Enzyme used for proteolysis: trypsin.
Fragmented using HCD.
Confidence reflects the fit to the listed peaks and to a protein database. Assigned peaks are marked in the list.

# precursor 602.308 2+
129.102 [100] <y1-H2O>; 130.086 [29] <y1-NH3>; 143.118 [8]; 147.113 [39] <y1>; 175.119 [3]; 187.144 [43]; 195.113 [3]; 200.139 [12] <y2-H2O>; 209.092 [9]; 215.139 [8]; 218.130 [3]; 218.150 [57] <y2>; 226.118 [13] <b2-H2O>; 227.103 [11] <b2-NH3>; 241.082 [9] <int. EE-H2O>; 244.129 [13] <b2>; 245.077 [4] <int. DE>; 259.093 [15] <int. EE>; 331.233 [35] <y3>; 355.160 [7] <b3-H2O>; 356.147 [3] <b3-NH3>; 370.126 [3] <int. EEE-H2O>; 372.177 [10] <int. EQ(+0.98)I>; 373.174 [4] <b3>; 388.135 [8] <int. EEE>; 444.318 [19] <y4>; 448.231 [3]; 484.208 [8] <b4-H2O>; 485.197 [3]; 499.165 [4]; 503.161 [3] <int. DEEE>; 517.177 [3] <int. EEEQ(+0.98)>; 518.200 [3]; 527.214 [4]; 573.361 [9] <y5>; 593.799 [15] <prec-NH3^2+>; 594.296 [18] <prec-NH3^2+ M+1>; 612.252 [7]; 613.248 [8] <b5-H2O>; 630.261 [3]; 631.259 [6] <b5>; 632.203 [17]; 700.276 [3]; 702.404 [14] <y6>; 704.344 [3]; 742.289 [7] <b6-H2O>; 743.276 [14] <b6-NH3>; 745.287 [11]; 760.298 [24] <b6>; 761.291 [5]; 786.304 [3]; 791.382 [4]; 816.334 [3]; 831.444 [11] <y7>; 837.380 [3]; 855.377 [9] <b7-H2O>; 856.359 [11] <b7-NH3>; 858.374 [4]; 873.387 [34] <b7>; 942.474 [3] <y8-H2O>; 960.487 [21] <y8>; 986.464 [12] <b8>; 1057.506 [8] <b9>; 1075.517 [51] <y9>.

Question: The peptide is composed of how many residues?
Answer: Peptide length = 10 residues.

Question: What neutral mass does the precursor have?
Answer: 1202.601 Da, where the mass equals 2 times (m/z − 1.00728).

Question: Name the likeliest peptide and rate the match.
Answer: KDEEEQ(+0.98)ILAK
Est. probability: 99%
Other contenders: none found

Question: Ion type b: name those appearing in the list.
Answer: b2, b3, b5, b6, b7, b8 and b9.